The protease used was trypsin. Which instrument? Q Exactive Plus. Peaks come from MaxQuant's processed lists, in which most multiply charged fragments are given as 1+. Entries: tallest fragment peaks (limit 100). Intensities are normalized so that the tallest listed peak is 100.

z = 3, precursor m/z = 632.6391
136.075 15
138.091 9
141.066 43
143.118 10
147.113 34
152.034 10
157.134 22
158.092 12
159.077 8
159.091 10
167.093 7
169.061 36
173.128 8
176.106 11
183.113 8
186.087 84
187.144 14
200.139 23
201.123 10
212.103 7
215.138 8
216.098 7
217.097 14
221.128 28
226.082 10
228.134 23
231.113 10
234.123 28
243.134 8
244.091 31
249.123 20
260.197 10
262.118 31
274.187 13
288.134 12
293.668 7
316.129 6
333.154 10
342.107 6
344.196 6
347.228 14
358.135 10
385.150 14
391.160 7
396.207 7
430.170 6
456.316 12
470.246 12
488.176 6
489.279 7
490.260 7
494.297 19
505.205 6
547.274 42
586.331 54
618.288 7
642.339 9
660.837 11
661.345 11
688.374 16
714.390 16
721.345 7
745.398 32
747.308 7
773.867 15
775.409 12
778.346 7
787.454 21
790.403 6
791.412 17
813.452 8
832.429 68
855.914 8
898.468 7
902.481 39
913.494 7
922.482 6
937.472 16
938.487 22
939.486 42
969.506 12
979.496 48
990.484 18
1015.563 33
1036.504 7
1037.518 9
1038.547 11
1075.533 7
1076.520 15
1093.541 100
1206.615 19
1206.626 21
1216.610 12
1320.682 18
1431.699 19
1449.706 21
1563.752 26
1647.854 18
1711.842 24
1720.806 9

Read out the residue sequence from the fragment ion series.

The precursor sits at m/z 632.6391 with charge 3+, so the neutral mass is 1894.895 Da.

With water plus a proton (19.018) as the starting point, the y ladder from the C-terminus reads:
y1 147.113: +128.095 = K
y2 260.197: +113.084 = L/I
y3 347.228: +87.031 = S
y4 494.297: +147.069 = F
y? 688.374: +194.077 = possibly G + H (order not shown)
y? 745.398: +57.024 = G
y? 832.429: +87.031 = S
y? 979.496: +147.067 = F
y? 1093.541: +114.045 = N
y? 1206.626: +113.085 = L/I
y? 1449.706: +243.080 = possibly D + Q, or E + N (order not shown)
y? 1563.752: +114.046 = N
What is left from the last y ion to MH+: 332.15 = a gap, left open

Stepping through the b ions from the N-terminus, beginning from a proton (1.007):
b2 186.087: +185.080 = possibly A + N, or G + Q (order not shown)
b3 333.154: +147.067 = F

So far the sequence reads <gap 185.080>FN<gap 243.080>LNFSG<gap 194.077>FSLK, with masses in place of the unread parts. Mass does not tell L from I, so L stands for either.

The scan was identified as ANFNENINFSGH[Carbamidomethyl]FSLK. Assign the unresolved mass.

AN accounts for the 185.080 gap (calc. 185.080).
EN accounts for the 243.080 gap (calc. 243.086).
H[Carbamidomethyl] accounts for the 194.077 gap (calc. 194.080).
The whole peptide comes to 1894.896 Da, against 1894.895 measured.

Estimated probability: 0.90
What each peak is: 147.113 is y1 +K | 260.197 is y2 +L | 347.228 is y3 +S | 494.297 is y4 +F | 688.374 is y5 +H[Carbamidomethyl] | 745.398 is y6 +G | 832.429 is y7 +S | 979.496 is y8 +F | 1093.541 is y9 +N | 547.274 is y9(2+) | 1206.626 is y10 +I | 660.837 is y11(2+) +N | 1449.706 is y12 +E | 1563.752 is y13 +N | 855.914 is y14(2+) +F | 186.087 is b2 +AN | 333.154 is b3 +F | 1075.533 is y9-18 | 1076.520 is y9-17 | 1431.699 is y12-18 | 773.867 is y13-17(2+) | 169.061 is b2-17 | 316.129 is b3-17 | 430.170 is b4-17 | 158.092 is a2 | 173.128 is int SL-28 | 183.113 is int SL-18 | 200.139 is int NI-28 | 201.123 is int SL | 216.098 is int NE-28 | 226.082 is int NE-18 | 228.134 is int NI | 234.123 is int NF-28 | 244.091 is int NE | 262.118 is int NF | 358.135 is int NEN | 391.160 is int FNE | 505.205 is int NFNE | 661.345 is y11(2+) isotope